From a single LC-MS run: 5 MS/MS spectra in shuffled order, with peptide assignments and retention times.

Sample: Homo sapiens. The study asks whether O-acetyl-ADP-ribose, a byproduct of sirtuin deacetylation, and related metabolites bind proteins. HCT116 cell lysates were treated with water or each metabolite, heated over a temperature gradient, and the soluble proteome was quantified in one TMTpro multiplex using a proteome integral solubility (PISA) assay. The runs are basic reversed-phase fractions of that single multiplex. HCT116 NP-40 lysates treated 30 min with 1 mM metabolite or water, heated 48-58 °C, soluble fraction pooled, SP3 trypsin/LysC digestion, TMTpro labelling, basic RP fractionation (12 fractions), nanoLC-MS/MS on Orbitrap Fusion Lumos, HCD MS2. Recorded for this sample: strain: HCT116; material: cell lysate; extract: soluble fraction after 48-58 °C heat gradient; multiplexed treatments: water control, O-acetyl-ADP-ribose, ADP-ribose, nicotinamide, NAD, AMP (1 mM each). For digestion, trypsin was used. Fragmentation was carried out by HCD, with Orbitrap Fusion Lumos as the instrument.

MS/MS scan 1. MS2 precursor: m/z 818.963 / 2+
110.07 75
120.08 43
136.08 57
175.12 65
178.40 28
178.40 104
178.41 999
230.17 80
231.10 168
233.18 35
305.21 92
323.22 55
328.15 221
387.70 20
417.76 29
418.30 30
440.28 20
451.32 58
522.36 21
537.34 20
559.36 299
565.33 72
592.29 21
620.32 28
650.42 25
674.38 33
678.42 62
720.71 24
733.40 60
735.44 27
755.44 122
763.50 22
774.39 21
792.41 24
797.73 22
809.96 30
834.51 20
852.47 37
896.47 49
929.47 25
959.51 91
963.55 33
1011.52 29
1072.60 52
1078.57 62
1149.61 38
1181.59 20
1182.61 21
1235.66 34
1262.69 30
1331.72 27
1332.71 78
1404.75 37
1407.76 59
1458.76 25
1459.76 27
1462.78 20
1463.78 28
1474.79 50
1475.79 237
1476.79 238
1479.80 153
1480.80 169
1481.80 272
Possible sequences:
1. [+304.2071]-PYLGVEDALSIR (confident)
Explained peaks:
110.07 75 ?
120.08 43 ?
136.08 57 immonium Y
175.12 65 y1
178.40 28 ?
178.40 104 ?
178.41 999 ?
230.17 80 ?
231.10 168 ?
233.18 35 ?
305.21 92 cleaved tag
323.22 55 ?
328.15 221 ?
387.70 20 ?
417.76 29 ?
418.30 30 ?
440.28 20 ?
451.32 58 ?
522.36 21 ?
537.34 20 a2
559.36 299 y5
565.33 72 b2
592.29 21 ?
620.32 28 ?
650.42 25 a3
674.38 33 y6
678.42 62 b3
720.71 24 ?
733.40 60 ?
735.44 27 b4
755.44 122 ?
763.50 22 ?
774.39 21 ?
792.41 24 ?
797.73 22 ?
809.96 30 precursor-H2O++
834.51 20 b5
852.47 37 ?
896.47 49 ?
929.47 25 ?
959.51 91 y9
963.55 33 b6
1011.52 29 ?
1072.60 52 y10
1078.57 62 b7
1149.61 38 b8
1181.59 20 ?
1182.61 21 ?
1235.66 34 y11
1262.69 30 b9
1331.72 27 b10-H2O
1332.71 78 ?
1404.75 37 ?
1407.76 59 ?
1458.76 25 ?
1459.76 27 ?
1462.78 20 ?
1463.78 28 ?
1474.79 50 ?
1475.79 237 ?
1476.79 238 ?
1479.80 153 ?
1480.80 169 ?
1481.80 272 ?
tR = 72.9 min

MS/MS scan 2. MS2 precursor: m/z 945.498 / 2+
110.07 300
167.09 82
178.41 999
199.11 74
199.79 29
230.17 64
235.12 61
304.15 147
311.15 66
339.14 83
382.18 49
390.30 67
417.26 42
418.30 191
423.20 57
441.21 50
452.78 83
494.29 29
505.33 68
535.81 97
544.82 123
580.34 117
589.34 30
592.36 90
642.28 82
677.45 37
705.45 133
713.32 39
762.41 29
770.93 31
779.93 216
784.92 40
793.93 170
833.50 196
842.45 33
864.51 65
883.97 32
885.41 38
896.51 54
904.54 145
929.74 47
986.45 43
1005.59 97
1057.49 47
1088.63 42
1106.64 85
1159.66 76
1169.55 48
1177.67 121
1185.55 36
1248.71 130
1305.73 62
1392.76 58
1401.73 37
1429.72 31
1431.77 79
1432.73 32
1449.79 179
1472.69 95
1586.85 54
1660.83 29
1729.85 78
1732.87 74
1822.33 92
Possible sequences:
1. [+304.2071]-ISSIQATTAAGSGHPTS (confident)
Explained peaks:
110.07 300 immonium H
167.09 82 ?
178.41 999 ?
199.11 74 PT internal
199.79 29 ?
230.17 64 ?
235.12 61 HP internal
304.15 147 y3
311.15 66 ?
339.14 83 GSGH internal
382.18 49 ?
390.30 67 a1
417.26 42 ?
418.30 191 b1
423.20 57 y4-H2O
441.21 50 y4
452.78 83 ?
494.29 29 ?
505.33 68 b2
535.81 97 ?
544.82 123 ?
580.34 117 ?
589.34 30 ?
592.36 90 b3
642.28 82 y7
677.45 37 a4
705.45 133 b4
713.32 39 y8
762.41 29 ?
770.93 31 ?
779.93 216 ?
784.92 40 b14-H2O++
793.93 170 b14++
833.50 196 b5
842.45 33 b15++
864.51 65 ?
883.97 32 b16-H2O++
885.41 38 y10
896.51 54 ?
904.54 145 b6
929.74 47 ?
986.45 43 y11
1005.59 97 b7
1057.49 47 y12
1088.63 42 b8-H2O
1106.64 85 b8
1159.66 76 b9-H2O
1169.55 48 ?
1177.67 121 b9
1185.55 36 y13
1248.71 130 b10
1305.73 62 b11
1392.76 58 b12
1401.73 37 ?
1429.72 31 ?
1431.77 79 b13-H2O
1432.73 32 ?
1449.79 179 b13
1472.69 95 y16
1586.85 54 b14
1660.83 29 ?
1729.85 78 ?
1732.87 74 ?
1822.33 92 ?
tR = 18.7 min

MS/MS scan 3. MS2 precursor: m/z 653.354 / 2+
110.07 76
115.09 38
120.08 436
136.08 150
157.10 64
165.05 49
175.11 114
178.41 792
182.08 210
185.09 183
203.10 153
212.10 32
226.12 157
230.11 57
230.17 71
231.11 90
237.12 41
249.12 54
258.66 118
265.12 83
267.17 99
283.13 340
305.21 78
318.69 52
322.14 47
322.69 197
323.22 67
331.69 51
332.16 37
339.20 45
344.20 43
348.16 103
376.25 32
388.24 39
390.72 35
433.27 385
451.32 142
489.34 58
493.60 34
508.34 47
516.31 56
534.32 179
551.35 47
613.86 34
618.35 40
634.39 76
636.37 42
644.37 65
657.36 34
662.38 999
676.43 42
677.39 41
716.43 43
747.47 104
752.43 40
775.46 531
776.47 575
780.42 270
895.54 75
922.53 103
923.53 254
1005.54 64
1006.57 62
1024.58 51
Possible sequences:
1. [+304.2071]-QTQIFTTY (confident)
Explained peaks:
110.07 76 ?
115.09 38 ?
120.08 436 immonium F
136.08 150 immonium Y
157.10 64 ?
165.05 49 ?
175.11 114 TT-CO internal
178.41 792 ?
182.08 210 y1
185.09 183 TT-H2O internal
203.10 153 TT internal
212.10 32 TQ-H2O internal
226.12 157 ?
230.11 57 TQ internal
230.17 71 ?
231.11 90 FT-H2O internal
237.12 41 ?
249.12 54 FT internal
258.66 118 ?
265.12 83 y2-H2O
267.17 99 ?
283.13 340 y2
305.21 78 cleaved tag
318.69 52 ?
322.14 47 ?
322.69 197 ?
323.22 67 ?
331.69 51 ?
332.16 37 ?
339.20 45 ?
344.20 43 ?
348.16 103 ?
376.25 32 ?
388.24 39 ?
390.72 35 ?
433.27 385 b1
451.32 142 ?
489.34 58 ?
493.60 34 ?
508.34 47 ?
516.31 56 b2-H2O
534.32 179 b2
551.35 47 ?
613.86 34 ?
618.35 40 ?
634.39 76 a3
636.37 42 ?
644.37 65 b3-H2O
657.36 34 ?
662.38 999 b3
676.43 42 ?
677.39 41 ?
716.43 43 ?
747.47 104 a4
752.43 40 ?
775.46 531 b4
776.47 575 ?
780.42 270 ?
895.54 75 ?
922.53 103 b5
923.53 254 ?
1005.54 64 ?
1006.57 62 ?
1024.58 51 ?
tR = 44.0 min

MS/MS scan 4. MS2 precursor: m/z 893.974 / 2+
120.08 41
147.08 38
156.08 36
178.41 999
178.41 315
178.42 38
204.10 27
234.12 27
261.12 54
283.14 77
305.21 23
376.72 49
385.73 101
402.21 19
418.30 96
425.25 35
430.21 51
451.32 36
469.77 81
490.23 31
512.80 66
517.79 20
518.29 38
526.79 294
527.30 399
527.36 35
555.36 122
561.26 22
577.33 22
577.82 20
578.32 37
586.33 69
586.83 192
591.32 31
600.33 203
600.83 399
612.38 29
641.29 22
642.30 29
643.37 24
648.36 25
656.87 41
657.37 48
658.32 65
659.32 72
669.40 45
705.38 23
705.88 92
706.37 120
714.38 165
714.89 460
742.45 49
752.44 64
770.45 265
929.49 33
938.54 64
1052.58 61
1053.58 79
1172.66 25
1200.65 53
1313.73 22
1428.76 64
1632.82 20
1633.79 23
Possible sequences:
1. [+304.2071]-LHGGTPANFLDVGGGA (confident)
Explained peaks:
120.08 41 immonium F
147.08 38 y2
156.08 36 ?
178.41 999 ?
178.41 315 ?
178.42 38 ?
204.10 27 y3
234.12 27 ?
261.12 54 y4
283.14 77 PAN internal
305.21 23 cleaved tag
376.72 49 ?
385.73 101 ?
402.21 19 ?
418.30 96 b1
425.25 35 ?
430.21 51 PANF internal
451.32 36 ?
469.77 81 ?
490.23 31 NFLD internal
512.80 66 ?
517.79 20 b8-H2O++
518.29 38 ?
526.79 294 b8++
527.30 399 ?
527.36 35 a2
555.36 122 b2
561.26 22 ?
577.33 22 ?
577.82 20 ?
578.32 37 ?
586.33 69 ?
586.83 192 ?
591.32 31 b9-H2O++
600.33 203 b9++
600.83 399 ?
612.38 29 b3
641.29 22 ?
642.30 29 ?
643.37 24 ?
648.36 25 b10-NH3++
656.87 41 b10++
657.37 48 b10++ 13C
658.32 65 PANFLD internal
659.32 72 ?
669.40 45 b4
705.38 23 b11-H2O++
705.88 92 b11-NH3++
706.37 120 b11-NH3++ 13C
714.38 165 b11++
714.89 460 ?
742.45 49 a5
752.44 64 b5-H2O
770.45 265 b5
929.49 33 ?
938.54 64 b7
1052.58 61 b8
1053.58 79 b8 13C
1172.66 25 ?
1200.65 53 ?
1313.73 22 ?
1428.76 64 ?
1632.82 20 ?
1633.79 23 ?
tR = 58.6 min

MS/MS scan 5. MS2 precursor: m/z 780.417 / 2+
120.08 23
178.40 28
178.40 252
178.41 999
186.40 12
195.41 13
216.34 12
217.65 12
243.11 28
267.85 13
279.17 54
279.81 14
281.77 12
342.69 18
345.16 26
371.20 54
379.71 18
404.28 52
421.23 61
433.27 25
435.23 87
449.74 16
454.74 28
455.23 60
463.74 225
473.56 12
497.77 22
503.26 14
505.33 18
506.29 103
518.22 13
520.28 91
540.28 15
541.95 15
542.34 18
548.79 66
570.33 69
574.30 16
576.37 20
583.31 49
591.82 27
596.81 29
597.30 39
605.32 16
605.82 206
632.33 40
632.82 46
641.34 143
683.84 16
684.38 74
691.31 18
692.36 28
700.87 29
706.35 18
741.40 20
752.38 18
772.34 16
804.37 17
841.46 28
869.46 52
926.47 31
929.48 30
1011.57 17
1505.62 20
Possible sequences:
1. [+304.2071]-GAHNGQGLGNAFL (confident)
Explained peaks:
120.08 23 immonium F
178.40 28 ?
178.40 252 ?
178.41 999 ?
186.40 12 ?
195.41 13 ?
216.34 12 ?
217.65 12 ?
243.11 28 GQG internal
267.85 13 ?
279.17 54 y2
279.81 14 ?
281.77 12 ?
342.69 18 ?
345.16 26 ?
371.20 54 ?
379.71 18 ?
404.28 52 ?
421.23 61 ?
433.27 25 b2
435.23 87 b6++
449.74 16 ?
454.74 28 b7-H2O++
455.23 60 b7-NH3++
463.74 225 b7++
473.56 12 ?
497.77 22 ?
503.26 14 ?
505.33 18 ?
506.29 103 ?
518.22 13 ?
520.28 91 b8++
540.28 15 b9-NH3++
541.95 15 ?
542.34 18 a3
548.79 66 b9++
570.33 69 b3
574.30 16 ?
576.37 20 ?
583.31 49 ?
591.82 27 ?
596.81 29 b10-H2O++
597.30 39 b10-NH3++
605.32 16 ?
605.82 206 b10++
632.33 40 b11-H2O++
632.82 46 b11-NH3++
641.34 143 b11++
683.84 16 ?
684.38 74 b4
691.31 18 ?
692.36 28 ?
700.87 29 ?
706.35 18 b12-NH3++
741.40 20 b5
752.38 18 ?
772.34 16 ?
804.37 17 ?
841.46 28 a6
869.46 52 b6
926.47 31 b7
929.48 30 ?
1011.57 17 ?
1505.62 20 ?
tR = 33.5 min